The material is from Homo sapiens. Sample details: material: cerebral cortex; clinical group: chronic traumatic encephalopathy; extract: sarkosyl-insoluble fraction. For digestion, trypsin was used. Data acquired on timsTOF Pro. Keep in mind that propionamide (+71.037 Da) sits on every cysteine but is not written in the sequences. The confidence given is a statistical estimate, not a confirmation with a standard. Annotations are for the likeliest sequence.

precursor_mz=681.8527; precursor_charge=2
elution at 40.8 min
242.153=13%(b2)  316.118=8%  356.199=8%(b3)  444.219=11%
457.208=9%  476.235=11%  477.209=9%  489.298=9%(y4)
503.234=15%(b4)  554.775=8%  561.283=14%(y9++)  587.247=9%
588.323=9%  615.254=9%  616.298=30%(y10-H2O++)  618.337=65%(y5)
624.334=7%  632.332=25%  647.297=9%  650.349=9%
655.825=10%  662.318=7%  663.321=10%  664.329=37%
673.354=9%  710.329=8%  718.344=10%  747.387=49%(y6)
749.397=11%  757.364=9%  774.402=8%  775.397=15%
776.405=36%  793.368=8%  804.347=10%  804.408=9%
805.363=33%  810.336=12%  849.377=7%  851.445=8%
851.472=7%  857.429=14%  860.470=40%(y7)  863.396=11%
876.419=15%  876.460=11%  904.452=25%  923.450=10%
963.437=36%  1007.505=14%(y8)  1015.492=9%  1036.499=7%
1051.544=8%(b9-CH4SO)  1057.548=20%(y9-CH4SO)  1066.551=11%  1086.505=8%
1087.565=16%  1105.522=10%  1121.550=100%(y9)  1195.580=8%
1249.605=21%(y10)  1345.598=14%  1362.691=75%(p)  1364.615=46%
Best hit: LQNM[+15.9949]LEEQLTK
Estimated probability: 0.99
Elemental formula: C57H99N15O21S
Theoretical neutral mass: 1361.6861 Da
Precursor error: +3.5 ppm
Matched intensity: 43%
Bonds covered: 7 of 10
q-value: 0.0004
From protein: GRIP1-associated protein 1 (GRIPAP1, Q4V328)
Position in protein: 795-805
Observed mass: 1361.691 Da